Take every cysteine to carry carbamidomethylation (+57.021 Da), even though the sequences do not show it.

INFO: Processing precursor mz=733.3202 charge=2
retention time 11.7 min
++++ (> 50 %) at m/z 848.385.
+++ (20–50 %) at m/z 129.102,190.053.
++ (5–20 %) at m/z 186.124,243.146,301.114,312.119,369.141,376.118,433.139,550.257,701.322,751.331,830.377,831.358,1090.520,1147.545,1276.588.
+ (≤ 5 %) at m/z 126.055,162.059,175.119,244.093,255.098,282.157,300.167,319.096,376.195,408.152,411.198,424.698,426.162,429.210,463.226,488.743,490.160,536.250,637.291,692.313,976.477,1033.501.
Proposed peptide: [Acetyl]-M[Oxidation]EGGGKPNSSSNSR 99%
Modifications: acetylation on the N-terminus and oxidation on M1
Molecular formula: C55H92N20O25S
Calculated monoisotopic mass: 1464.6263 Da
Intensity explained: 85%
Bonds covered: 12 of 13
From protein: Potassium/sodium hyperpolarization-activated cyclic nucleotide-gated channel 1 (HCN1, O60741)
Protein positions: 1-14
Species: Homo sapiens
Stretches of unproven order: N12-S13
Labelled peaks: y8 (848.39); b1 (190.05); internal GK (186.12); prec-CH4SO^2 (701.32); y13 (1276.59); y12 (1147.55); b3 (376.12); internal EGGG (301.11); b3-CH4SO (312.12); b4-CH4SO (369.14); y11 (1090.52); y8-NH3 (831.36); y7 (751.33); y5 (550.26); y8-H2O (830.38); internal GGK (243.15); b4 (433.14); b2-CH4SO (255.10); y1 (175.12); b2 (319.10); y6 (637.29); y4 (463.23); a1 (162.06); internal GGGK (300.17); y9 (976.48); b5-CH4SO (426.16); y10 (1033.50); b5 (490.16); y3 (376.20); internal EGG (244.09); y8^2 (424.70); y9^2 (488.74)

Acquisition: The sample was taken from Homo sapiens. The sample: clinical group: histologically normal; time: adult; material: frontal cortex; extract: SDS-PAGE gel protein fractionation; method: gel fractionation, LTQ Orbitrap Elite; fraction: 08. The peptides result from digestion with trypsin. Fragmentation by HCD.